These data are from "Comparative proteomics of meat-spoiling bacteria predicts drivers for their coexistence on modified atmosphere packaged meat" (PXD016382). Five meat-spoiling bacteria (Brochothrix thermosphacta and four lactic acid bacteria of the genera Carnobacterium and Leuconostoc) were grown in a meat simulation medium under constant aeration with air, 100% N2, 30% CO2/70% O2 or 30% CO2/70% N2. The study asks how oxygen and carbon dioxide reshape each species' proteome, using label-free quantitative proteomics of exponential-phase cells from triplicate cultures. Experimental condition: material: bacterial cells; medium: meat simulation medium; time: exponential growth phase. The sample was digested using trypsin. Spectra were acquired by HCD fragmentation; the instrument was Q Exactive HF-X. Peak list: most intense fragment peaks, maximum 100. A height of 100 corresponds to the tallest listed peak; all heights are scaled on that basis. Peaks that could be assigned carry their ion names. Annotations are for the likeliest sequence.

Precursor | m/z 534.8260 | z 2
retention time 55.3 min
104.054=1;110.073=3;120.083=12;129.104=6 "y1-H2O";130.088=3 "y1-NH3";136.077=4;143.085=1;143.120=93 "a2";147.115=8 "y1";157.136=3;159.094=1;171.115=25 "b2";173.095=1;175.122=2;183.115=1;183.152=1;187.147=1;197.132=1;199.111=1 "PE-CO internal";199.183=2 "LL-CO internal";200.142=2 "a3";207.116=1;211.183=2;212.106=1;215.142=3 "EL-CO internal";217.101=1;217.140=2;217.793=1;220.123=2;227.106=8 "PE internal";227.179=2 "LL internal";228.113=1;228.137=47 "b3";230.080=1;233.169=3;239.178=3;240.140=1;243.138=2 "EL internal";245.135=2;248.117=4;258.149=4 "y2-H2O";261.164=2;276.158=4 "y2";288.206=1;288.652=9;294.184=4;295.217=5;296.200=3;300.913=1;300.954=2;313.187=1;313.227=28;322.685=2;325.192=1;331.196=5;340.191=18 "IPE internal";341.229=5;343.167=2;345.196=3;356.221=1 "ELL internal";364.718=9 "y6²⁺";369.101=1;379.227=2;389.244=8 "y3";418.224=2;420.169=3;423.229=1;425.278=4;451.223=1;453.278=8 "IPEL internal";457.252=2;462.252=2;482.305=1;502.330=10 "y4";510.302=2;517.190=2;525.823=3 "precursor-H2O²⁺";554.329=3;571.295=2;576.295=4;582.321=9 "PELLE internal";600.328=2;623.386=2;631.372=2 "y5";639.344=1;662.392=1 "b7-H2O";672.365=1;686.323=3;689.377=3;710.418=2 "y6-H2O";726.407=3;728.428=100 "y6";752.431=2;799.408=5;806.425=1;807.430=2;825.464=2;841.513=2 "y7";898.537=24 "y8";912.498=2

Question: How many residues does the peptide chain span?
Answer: 10 amino acid residues.

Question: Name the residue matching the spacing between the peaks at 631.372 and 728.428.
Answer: The gap amounts to 97.056; the matching residue is proline (P) at residue mass 97.053.

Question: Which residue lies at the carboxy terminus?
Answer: K, that is, lysine.

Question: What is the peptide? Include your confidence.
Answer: GIGIPELLEK
Certainty: 0.99
Other possibilities: -

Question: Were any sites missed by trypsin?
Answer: Missed cleavages: none.

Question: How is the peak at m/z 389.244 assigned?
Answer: The identity of the m/z 389.244 peak is y3: the last 3 residues (LEK), charge 1+.